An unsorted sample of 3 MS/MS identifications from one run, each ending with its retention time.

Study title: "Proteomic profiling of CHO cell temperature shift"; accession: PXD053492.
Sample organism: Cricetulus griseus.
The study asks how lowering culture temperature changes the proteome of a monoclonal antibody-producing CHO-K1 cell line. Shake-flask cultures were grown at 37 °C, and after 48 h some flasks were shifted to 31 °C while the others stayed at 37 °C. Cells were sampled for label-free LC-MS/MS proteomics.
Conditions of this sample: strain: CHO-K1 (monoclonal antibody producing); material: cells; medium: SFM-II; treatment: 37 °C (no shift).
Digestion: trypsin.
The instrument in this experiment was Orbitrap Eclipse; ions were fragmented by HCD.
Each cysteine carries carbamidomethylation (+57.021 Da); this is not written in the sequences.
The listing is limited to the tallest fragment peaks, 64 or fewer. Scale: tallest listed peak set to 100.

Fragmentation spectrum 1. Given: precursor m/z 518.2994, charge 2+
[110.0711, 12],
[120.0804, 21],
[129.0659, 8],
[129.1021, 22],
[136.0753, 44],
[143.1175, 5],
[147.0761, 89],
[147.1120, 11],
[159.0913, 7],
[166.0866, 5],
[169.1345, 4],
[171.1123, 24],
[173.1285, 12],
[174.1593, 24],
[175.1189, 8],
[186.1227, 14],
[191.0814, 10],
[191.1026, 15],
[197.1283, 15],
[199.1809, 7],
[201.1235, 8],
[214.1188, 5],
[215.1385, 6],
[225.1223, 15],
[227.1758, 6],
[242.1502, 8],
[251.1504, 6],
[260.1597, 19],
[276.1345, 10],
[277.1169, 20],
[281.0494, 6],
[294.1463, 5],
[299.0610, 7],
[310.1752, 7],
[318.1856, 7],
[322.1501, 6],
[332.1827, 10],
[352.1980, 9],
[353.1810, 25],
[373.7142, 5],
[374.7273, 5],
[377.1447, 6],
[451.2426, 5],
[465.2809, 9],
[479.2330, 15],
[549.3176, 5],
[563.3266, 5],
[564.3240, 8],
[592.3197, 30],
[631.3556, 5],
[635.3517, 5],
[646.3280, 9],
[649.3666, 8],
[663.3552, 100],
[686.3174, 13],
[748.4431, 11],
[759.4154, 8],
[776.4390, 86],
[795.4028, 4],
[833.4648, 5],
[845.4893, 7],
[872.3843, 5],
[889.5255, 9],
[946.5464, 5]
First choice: NVQHLAILGA
Estimated confidence: 99%
Peak annotations:
[110.0711, 12] immonium H,
[120.0804, 21] ?,
[129.0659, 8] y2-18,
[129.1021, 22] ?,
[136.0753, 44] ?,
[143.1175, 5] internal LG-28,
[147.0761, 89] y2,
[147.1120, 11] ?,
[159.0913, 7] ?,
[166.0866, 5] ?,
[169.1345, 4] ?,
[171.1123, 24] internal LG,
[173.1285, 12] ?,
[174.1593, 24] ?,
[175.1189, 8] ?,
[186.1227, 14] a2,
[191.0814, 10] ?,
[191.1026, 15] ?,
[197.1283, 15] ?,
[199.1809, 7] internal IL-28,
[201.1235, 8] ?,
[214.1188, 5] b2,
[215.1385, 6] ?,
[225.1223, 15] ?,
[227.1758, 6] internal IL,
[242.1502, 8] y3-18,
[251.1504, 6] internal HL,
[260.1597, 19] y3,
[276.1345, 10] ?,
[277.1169, 20] ?,
[281.0494, 6] ?,
[294.1463, 5] ?,
[299.0610, 7] ?,
[310.1752, 7] ?,
[318.1856, 7] ?,
[322.1501, 6] ?,
[332.1827, 10] b6^2,
[352.1980, 9] ?,
[353.1810, 25] ?,
[373.7142, 5] ?,
[374.7273, 5] ?,
[377.1447, 6] ?,
[451.2426, 5] a4,
[465.2809, 9] ?,
[479.2330, 15] b4,
[549.3176, 5] ?,
[563.3266, 5] ?,
[564.3240, 8] a5,
[592.3197, 30] b5,
[631.3556, 5] ?,
[635.3517, 5] ?,
[646.3280, 9] b6-17,
[649.3666, 8] ?,
[663.3552, 100] b6,
[686.3174, 13] ?,
[748.4431, 11] a7,
[759.4154, 8] b7-17,
[776.4390, 86] b7,
[795.4028, 4] ?,
[833.4648, 5] ?,
[845.4893, 7] ?,
[872.3843, 5] ?,
[889.5255, 9] b8,
[946.5464, 5] b9
RT: 72.3 min

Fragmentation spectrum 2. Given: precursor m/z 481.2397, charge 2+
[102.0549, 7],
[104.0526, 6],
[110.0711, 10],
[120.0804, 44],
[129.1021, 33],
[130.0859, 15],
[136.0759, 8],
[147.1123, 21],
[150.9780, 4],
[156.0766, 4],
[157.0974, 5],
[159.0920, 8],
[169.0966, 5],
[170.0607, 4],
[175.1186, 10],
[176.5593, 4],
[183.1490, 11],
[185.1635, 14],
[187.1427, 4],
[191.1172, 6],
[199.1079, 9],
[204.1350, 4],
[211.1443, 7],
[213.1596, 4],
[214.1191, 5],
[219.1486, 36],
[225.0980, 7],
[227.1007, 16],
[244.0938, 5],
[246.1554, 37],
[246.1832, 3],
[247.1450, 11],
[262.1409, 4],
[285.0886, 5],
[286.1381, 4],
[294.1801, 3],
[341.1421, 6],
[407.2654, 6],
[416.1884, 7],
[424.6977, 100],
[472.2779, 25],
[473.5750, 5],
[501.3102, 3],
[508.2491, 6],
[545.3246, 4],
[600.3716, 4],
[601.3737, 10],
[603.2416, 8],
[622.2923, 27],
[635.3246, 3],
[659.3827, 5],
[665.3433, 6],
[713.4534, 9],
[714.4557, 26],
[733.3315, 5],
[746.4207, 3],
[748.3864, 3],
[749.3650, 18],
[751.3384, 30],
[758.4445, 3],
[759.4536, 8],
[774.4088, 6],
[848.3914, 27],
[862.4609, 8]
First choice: LPENFDAR
Estimated confidence: 99%
Peak annotations:
[102.0549, 7] immonium E,
[104.0526, 6] ?,
[110.0711, 10] ?,
[120.0804, 44] immonium F,
[129.1021, 33] ?,
[130.0859, 15] ?,
[136.0759, 8] ?,
[147.1123, 21] ?,
[150.9780, 4] ?,
[156.0766, 4] ?,
[157.0974, 5] ?,
[159.0920, 8] ?,
[169.0966, 5] ?,
[170.0607, 4] ?,
[175.1186, 10] y1,
[176.5593, 4] ?,
[183.1490, 11] a2,
[185.1635, 14] ?,
[187.1427, 4] ?,
[191.1172, 6] ?,
[199.1079, 9] internal PE-28,
[204.1350, 4] ?,
[211.1443, 7] b2,
[213.1596, 4] ?,
[214.1191, 5] ?,
[219.1486, 36] ?,
[225.0980, 7] ?,
[227.1007, 16] internal PE,
[244.0938, 5] internal EN,
[246.1554, 37] y2,
[246.1832, 3] ?,
[247.1450, 11] ?,
[262.1409, 4] ?,
[285.0886, 5] ?,
[286.1381, 4] ?,
[294.1801, 3] ?,
[341.1421, 6] internal PEN,
[407.2654, 6] ?,
[416.1884, 7] y7-17^2,
[424.6977, 100] y7^2,
[472.2779, 25] ?,
[473.5750, 5] ?,
[501.3102, 3] ?,
[508.2491, 6] y4,
[545.3246, 4] ?,
[600.3716, 4] ?,
[601.3737, 10] ?,
[603.2416, 8] internal PENFD,
[622.2923, 27] y5,
[635.3246, 3] ?,
[659.3827, 5] ?,
[665.3433, 6] ?,
[713.4534, 9] ?,
[714.4557, 26] ?,
[733.3315, 5] y6-18,
[746.4207, 3] ?,
[748.3864, 3] ?,
[749.3650, 18] ?,
[751.3384, 30] y6,
[758.4445, 3] ?,
[759.4536, 8] ?,
[774.4088, 6] ?,
[848.3914, 27] y7,
[862.4609, 8] ?
RT: 48.3 min

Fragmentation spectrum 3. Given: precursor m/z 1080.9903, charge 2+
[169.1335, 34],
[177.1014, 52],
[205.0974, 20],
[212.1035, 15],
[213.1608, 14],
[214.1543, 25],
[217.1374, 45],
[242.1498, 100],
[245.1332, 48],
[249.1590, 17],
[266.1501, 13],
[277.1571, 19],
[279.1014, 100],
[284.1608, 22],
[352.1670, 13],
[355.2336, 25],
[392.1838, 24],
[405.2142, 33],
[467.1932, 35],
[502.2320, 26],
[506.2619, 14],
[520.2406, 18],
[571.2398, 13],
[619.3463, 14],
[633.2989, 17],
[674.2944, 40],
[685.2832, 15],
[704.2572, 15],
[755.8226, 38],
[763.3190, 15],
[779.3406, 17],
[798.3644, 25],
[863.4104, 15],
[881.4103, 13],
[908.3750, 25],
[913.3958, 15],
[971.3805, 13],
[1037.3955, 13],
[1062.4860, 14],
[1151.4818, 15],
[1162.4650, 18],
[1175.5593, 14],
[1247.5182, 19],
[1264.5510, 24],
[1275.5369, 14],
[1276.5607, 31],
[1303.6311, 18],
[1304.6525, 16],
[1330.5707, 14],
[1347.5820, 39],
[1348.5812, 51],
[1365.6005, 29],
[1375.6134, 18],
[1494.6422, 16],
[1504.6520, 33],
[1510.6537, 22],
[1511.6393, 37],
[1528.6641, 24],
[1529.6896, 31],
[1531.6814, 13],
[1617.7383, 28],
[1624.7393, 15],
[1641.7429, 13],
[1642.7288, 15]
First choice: GFFDPNTEENLTYLQLME
Estimated confidence: 99%
Peak annotations:
[169.1335, 34] ?,
[177.1014, 52] a2,
[205.0974, 20] b2,
[212.1035, 15] ?,
[213.1608, 14] ?,
[214.1543, 25] ?,
[217.1374, 45] ?,
[242.1498, 100] ?,
[245.1332, 48] ?,
[249.1590, 17] ?,
[266.1501, 13] ?,
[277.1571, 19] ?,
[279.1014, 100] y2,
[284.1608, 22] ?,
[352.1670, 13] b3,
[355.2336, 25] internal LQL,
[392.1838, 24] y3,
[405.2142, 33] internal YLQ,
[467.1932, 35] b4,
[502.2320, 26] y4-18,
[506.2619, 14] internal TYLQ,
[520.2406, 18] y4,
[571.2398, 13] internal PNTEE,
[619.3463, 14] ?,
[633.2989, 17] ?,
[674.2944, 40] ?,
[685.2832, 15] internal PNTEEN,
[704.2572, 15] ?,
[755.8226, 38] ?,
[763.3190, 15] ?,
[779.3406, 17] b7,
[798.3644, 25] ?,
[863.4104, 15] ?,
[881.4103, 13] ?,
[908.3750, 25] b8,
[913.3958, 15] ?,
[971.3805, 13] ?,
[1037.3955, 13] ?,
[1062.4860, 14] ?,
[1151.4818, 15] ?,
[1162.4650, 18] ?,
[1175.5593, 14] ?,
[1247.5182, 19] b11-17,
[1264.5510, 24] b11,
[1275.5369, 14] ?,
[1276.5607, 31] ?,
[1303.6311, 18] ?,
[1304.6525, 16] ?,
[1330.5707, 14] ?,
[1347.5820, 39] b12-18,
[1348.5812, 51] b12-17,
[1365.6005, 29] b12,
[1375.6134, 18] ?,
[1494.6422, 16] ?,
[1504.6520, 33] ?,
[1510.6537, 22] b13-18,
[1511.6393, 37] b13-17,
[1528.6641, 24] b13,
[1529.6896, 31] ?,
[1531.6814, 13] ?,
[1617.7383, 28] ?,
[1624.7393, 15] ?,
[1641.7429, 13] b14,
[1642.7288, 15] ?
RT: 139.6 min